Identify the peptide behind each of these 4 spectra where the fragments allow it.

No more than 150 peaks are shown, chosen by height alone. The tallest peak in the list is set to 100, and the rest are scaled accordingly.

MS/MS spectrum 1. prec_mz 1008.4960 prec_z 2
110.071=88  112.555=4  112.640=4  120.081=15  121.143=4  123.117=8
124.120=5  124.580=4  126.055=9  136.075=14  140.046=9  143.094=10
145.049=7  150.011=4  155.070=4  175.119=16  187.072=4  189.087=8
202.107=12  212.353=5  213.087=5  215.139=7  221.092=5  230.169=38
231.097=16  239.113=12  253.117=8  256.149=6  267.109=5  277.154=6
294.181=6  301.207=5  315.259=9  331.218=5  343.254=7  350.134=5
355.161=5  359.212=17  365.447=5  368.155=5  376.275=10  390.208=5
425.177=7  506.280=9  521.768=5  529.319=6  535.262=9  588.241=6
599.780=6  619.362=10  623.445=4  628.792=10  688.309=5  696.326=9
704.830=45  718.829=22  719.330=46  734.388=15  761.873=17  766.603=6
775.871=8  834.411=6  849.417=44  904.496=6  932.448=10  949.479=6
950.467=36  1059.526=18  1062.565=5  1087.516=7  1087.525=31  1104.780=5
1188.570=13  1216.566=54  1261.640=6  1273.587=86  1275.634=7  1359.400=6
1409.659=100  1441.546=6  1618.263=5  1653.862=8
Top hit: (+229.16)-EFLDDTHEGYIITSF, 0.99
Bonds covered: 11 of 14
Peak annotations: imm(H) at 110.071, imm(F) at 120.081, imm(Y) at 136.075, internal-EG at 187.072, internal-TS at 189.087, internal-IT at 215.139, internal-GY at 221.092, intact tag at 230.169, internal-TH at 239.113, y2 at 253.117, internal-HE at 267.109, internal-YI at 277.154, a1 at 331.218, internal-EGY at 350.134, b1 at 359.212, internal-THE at 368.155, internal-THEG at 425.177, b2 at 506.280, b7-H2O^2 at 535.262, b8-H2O^2 at 599.780, b3 at 619.362, b10^2 at 718.829, b4 at 734.388, b5 at 849.417, b6-H2O at 932.448, b6 at 950.467, a7 at 1059.526, b7 at 1087.525, a8 at 1188.570, b8 at 1216.566, b9 at 1273.587

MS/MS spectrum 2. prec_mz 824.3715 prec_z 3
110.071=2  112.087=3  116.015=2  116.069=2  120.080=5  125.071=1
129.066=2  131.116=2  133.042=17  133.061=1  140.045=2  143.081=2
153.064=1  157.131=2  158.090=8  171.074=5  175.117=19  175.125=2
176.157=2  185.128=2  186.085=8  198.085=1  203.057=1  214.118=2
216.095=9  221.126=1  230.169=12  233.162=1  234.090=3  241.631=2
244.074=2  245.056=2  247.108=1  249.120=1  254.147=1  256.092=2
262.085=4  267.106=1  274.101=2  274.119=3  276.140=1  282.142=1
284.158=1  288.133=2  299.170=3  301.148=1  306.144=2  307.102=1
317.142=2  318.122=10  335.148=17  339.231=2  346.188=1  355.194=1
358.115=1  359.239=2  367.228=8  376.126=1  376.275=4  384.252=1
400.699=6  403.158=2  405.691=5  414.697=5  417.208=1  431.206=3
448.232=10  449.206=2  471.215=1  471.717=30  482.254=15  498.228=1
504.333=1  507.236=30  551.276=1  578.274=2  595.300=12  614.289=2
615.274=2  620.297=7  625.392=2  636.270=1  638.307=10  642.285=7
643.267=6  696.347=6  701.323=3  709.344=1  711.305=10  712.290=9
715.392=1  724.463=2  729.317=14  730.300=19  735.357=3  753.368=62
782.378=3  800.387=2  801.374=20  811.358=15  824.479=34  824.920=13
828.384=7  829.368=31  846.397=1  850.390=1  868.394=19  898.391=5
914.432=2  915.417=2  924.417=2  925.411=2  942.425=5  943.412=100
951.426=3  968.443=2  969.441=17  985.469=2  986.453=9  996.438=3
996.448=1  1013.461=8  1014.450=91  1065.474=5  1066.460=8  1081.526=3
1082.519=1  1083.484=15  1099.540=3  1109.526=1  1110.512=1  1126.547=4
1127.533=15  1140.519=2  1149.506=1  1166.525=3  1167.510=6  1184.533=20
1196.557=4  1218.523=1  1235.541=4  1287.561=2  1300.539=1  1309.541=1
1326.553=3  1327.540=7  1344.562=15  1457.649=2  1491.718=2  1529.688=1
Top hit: (+229.16)-HDC(+57.02)SVNALC(+57.02)TNTDGTFIC(+57.02)R selected as M+1, 0.80
Peak annotations: imm(H) at 110.071, imm(R-NH3) at 112.087, imm(F) at 120.080, imm(C(cam)) at 133.042, internal-AL-CO at 157.131, y1-NH3 at 158.090, y1 at 175.117, internal-AL at 185.128, internal-NA at 186.085, internal-TN-H2O at 198.085, internal-VN at 214.118, internal-TN at 216.095, internal-TF-CO at 221.126, intact tag at 230.169, internal-C(+57.02)T-CO at 234.090, b2^2 at 241.631, internal-C(+57.02)T-H2O at 244.074, internal-TF at 249.120, internal-TDG-H2O at 256.092, internal-C(+57.02)T at 262.085, internal-TDG at 274.101, internal-LC(+57.02) at 274.119, internal-GTF-H2O at 288.133, internal-NAL at 299.170, internal-SVN at 301.148, internal-GTF at 306.144, internal-TNT at 317.142, y2-NH3 at 318.122, y2 at 335.148, a1 at 339.231, internal-C(+57.02)TN-H2O at 358.115, b1 at 367.228, internal-C(+57.02)TN at 376.126, b5-H2O^2 at 405.691, b5^2 at 414.697, y3-NH3 at 431.206, y3 at 448.232, b6^2 at 471.717, b2 at 482.254, b7-H2O^2 at 498.228, b7^2 at 507.236, y4-NH3 at 578.274, y4 at 595.300, a3 at 614.289, b3 at 642.285, y5 at 696.347, a4 at 701.323, b4-H2O at 711.305, b4 at 729.317, y6-H2O at 735.357, y6 at 753.368, a5 at 800.387, b5 at 828.384, y7-H2O at 850.390, y7 at 868.394, a6 at 914.432, b6-H2O at 924.417, b6 at 942.425, y8-H2O at 951.426, y8 at 969.441, a7 at 985.469, b7-NH3 at 996.438, b7 at 1013.461, y9-H2O at 1065.474, y9-NH3 at 1066.460, y9 at 1083.484, b8-NH3 at 1109.526, b8 at 1126.547, y10-H2O at 1166.525, y10-NH3 at 1167.510, y10 at 1184.533, y11-H2O at 1326.553, y11-NH3 at 1327.540, y11 at 1344.562, y12 at 1457.649

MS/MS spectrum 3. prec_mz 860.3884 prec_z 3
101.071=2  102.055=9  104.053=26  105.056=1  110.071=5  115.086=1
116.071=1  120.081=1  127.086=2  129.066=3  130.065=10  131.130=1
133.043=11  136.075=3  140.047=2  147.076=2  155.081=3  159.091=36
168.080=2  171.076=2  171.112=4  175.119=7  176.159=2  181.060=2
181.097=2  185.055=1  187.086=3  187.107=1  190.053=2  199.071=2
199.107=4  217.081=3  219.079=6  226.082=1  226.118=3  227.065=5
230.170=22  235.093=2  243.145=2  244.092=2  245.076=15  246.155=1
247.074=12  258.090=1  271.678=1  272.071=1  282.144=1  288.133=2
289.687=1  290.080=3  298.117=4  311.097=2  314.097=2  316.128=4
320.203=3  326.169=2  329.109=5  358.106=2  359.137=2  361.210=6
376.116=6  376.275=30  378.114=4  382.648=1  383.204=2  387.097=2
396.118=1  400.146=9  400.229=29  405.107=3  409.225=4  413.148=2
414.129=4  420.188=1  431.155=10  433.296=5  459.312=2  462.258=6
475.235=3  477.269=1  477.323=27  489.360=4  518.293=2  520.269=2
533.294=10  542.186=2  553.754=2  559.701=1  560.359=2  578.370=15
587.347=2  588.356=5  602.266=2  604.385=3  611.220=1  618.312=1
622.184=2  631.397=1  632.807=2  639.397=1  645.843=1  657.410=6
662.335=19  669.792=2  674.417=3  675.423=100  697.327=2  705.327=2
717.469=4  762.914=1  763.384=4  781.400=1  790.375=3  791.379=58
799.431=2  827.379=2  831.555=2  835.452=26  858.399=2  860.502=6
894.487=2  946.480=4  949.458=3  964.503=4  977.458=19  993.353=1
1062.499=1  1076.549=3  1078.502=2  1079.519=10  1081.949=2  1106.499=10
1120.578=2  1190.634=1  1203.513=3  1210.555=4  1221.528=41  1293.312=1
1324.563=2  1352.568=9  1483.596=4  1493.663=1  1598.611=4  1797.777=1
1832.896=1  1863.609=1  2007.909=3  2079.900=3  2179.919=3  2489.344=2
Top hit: (+229.16)-MTAEEWEDMM(+15.99)DEC(+57.02)PTTK(+229.16) selected as M+1, 0.65; (+229.16)-MTAEEWEDM(+15.99)MDEC(+57.02)PTTK(+229.16) selected as M+1, 0.20
Peak annotations under the best match: imm(E) at 102.055, imm(M) at 104.053, imm(M)+i at 105.056, imm(C(cam)) at 133.043, imm(W) at 159.091, internal-PT-CO at 171.112, internal-PT-H2O at 181.097, internal-PT at 199.107, internal-ED-CO at 217.081, internal-DM-CO at 219.079, internal-ED-H2O at 227.065, intact tag at 230.170, internal-ED at 245.076, internal-DM at 247.074, internal-C(+57.02)P at 258.090, internal-EC(+57.02)-H2O at 272.071, internal-EW-CO at 288.133, y3^2 at 289.687, internal-EC(+57.02) at 290.080, internal-EW-H2O at 298.117, internal-EW at 316.128, internal-EDM-H2O at 358.106, internal-C(+57.02)PT at 359.137, b1 at 361.210, internal-EDM at 376.116, y1 at 376.275, internal-DEC(+57.02)-H2O at 387.097, internal-DEC(+57.02) at 405.107, y5-H2O^2 at 409.225, internal-WED at 431.155, y2-H2O at 459.312, b2 at 462.258, y2 at 477.323, b3 at 533.294, y3-H2O at 560.359, y3 at 578.370, y4-H2O at 657.410, b4 at 662.335, y4 at 675.423, a5 at 763.384, b5 at 791.379, y5 at 835.452, y6-H2O at 946.480, a6 at 949.458, y6 at 964.503, b6 at 977.458, y7-NH3 at 1062.499, a7 at 1078.502, y7 at 1079.519, b7 at 1106.499, b8-H2O at 1203.513, b8 at 1221.528, b9 at 1352.568

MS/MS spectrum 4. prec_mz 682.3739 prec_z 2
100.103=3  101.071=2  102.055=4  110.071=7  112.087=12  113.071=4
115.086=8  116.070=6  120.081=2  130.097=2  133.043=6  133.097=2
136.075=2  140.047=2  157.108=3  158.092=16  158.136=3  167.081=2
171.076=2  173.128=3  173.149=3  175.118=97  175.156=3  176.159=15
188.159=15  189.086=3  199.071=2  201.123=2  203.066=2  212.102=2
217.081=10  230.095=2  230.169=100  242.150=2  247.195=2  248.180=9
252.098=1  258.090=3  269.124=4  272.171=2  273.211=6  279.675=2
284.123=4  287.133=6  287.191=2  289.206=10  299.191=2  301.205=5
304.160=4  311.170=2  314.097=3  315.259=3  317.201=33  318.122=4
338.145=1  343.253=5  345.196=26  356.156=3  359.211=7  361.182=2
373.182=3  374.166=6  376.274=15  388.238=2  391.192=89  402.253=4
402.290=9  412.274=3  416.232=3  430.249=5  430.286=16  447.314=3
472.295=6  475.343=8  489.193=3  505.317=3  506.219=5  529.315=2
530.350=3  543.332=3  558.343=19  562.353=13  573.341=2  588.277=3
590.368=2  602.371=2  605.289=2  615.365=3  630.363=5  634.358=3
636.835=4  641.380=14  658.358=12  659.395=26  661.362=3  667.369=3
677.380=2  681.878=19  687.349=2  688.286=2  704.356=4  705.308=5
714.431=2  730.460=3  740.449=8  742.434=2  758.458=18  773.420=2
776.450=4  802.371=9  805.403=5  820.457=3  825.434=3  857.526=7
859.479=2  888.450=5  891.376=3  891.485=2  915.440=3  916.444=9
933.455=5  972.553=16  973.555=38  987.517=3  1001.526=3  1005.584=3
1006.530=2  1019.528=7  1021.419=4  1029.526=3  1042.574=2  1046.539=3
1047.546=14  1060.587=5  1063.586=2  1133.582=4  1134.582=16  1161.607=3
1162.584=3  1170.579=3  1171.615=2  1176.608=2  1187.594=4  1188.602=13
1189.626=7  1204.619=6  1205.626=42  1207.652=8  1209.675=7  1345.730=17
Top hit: (+229.16)-SIQTVVDSER selected as M+1, 0.99
Bonds covered: 9 of 9
Peak annotations: imm(Q) at 101.071, imm(E) at 102.055, imm(R-NH3) at 112.087, y1-H2O at 157.108, y1-NH3 at 158.092, internal-TV-CO at 173.128, y1 at 175.118, internal-SE-CO at 189.086, internal-SE-H2O at 199.071, internal-TV at 201.123, internal-DS at 203.066, internal-SE at 217.081, intact tag at 230.169, internal-IQ at 242.150, y2-NH3 at 287.133, a1 at 289.206, y2 at 304.160, b1 at 317.201, y3-H2O at 373.182, y3-NH3 at 374.166, y3 at 391.192, a2 at 402.290, b2-H2O at 412.274, b2 at 430.286, y4-NH3 at 489.193, y4 at 506.219, a3 at 530.350, b3 at 558.343, y5 at 605.289, b4-H2O at 641.380, b4 at 659.395, y6 at 704.356, a5 at 730.460, b5-H2O at 740.449, b5 at 758.458, y7 at 805.403, b6 at 857.526, y8 at 933.455, b7 at 972.553, b7+i at 973.555, y9-NH3 at 1029.526, y9 at 1046.539, y9+i at 1047.546

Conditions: The sample is from Nematostella vectensis. Protease: trypsin. Mass spectrometer: Q Exactive.